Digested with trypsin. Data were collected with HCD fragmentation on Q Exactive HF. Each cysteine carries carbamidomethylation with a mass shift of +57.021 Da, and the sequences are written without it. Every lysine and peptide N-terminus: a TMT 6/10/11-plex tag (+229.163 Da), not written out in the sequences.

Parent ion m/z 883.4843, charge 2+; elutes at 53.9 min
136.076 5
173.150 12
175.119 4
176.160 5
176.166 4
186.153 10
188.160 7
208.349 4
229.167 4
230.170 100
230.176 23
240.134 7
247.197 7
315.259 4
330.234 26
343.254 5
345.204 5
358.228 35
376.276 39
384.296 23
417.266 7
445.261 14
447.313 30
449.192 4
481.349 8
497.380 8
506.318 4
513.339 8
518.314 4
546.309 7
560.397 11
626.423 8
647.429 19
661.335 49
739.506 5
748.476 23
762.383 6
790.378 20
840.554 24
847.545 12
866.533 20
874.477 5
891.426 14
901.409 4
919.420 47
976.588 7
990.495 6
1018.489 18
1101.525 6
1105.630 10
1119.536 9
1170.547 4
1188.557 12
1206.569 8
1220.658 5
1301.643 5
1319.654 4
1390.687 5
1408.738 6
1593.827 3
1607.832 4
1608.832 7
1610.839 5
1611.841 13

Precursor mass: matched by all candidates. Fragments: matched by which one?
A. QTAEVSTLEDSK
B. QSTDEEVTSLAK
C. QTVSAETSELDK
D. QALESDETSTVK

Choice B (QSTDEEVTSLAK).

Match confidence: confident
Annotated peaks:
ion	m/z
y_1+	376.276
y_2+	447.313
y_3+	560.397
y_4+	647.429
y_5+	748.476
y_6+	847.545
y_7+	976.588
y_8+	1105.630
y_9+	1220.658
y_11+	1408.738
b_1+	358.228
b_2+	445.261
b_3+	546.309
b_4+	661.335
b_5+	790.378
b_6+	919.420
b_7+	1018.489
b_8+	1119.536
b_9+	1206.569
b_10+	1319.654
b_11+	1390.687
b_6-H2O+	901.409
b_8-H2O+	1101.525
b_9-H2O+	1188.557
b_10-H2O+	1301.643
a_1+	330.234
a_2+	417.266
a_3+	518.314
a_5+	762.383
a_6+	891.426
a_7+	990.495
p-H2O++	874.477
tag ion	230.170